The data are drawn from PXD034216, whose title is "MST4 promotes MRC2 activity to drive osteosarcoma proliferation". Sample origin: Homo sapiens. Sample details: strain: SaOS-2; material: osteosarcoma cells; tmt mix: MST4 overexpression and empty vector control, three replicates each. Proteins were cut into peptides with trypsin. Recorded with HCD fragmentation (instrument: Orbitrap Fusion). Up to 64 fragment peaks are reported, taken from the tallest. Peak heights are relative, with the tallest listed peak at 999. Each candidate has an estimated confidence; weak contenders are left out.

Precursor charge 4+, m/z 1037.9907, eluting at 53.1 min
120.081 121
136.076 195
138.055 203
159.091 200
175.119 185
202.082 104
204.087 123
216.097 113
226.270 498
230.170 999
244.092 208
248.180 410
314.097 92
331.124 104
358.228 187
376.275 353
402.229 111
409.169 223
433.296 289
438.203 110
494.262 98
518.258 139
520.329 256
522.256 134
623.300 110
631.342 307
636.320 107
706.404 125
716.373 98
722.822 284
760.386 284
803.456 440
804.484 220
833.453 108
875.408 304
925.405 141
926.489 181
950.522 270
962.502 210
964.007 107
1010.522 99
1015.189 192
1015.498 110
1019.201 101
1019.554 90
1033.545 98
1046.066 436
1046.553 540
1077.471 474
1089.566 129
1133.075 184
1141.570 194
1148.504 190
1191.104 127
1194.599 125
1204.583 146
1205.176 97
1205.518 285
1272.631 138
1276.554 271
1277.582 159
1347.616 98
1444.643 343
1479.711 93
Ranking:
1. (+229.16)-QC(+57.02)LEDSDAGASNEYDSSPAAWNK(+229.16)EDFPWSGK(+229.16): 99%
Elemental formula: C172[13C]12H269N42[15N]3O62S; Explained intensity: 56%; Backbone bonds with an ion: 21 of 30; From protein: ATP-dependent DNA helicase Q1 (RECQL, P46063); Protein positions: 48-78; Measured neutral mass: 4147.934 Da; Residues the ladder does not order: S6-D7, S11-D15, P18-A20, N22-K23, E24-D25
Interpreted peaks: 120.081 immonium F; 136.076 immonium Y; 159.091 immonium W; 202.082 internal SN; 216.097 internal GAS; 230.170 whole tag; 244.092 internal NE; 331.124 internal SNE; 358.228 b_1+; 376.275 y_1+; 402.229 y_5++; 433.296 y_2+; 518.258 b_2+; 520.329 y_3+; 631.342 b_3+; 706.404 y_4+; 716.373 internal NK(+229.16)ED; 760.386 b_4+; 803.456 y_5+; 833.453 y_10++; 875.408 b_5+; 926.489 y_11++; 950.522 y_6+; 1046.066 y_14++; 1077.471 b_7+; 1089.566 y_15++; 1133.075 y_16++; 1148.504 b_8+; 1194.599 y_8+; 1205.518 b_9+; 1276.554 b_10+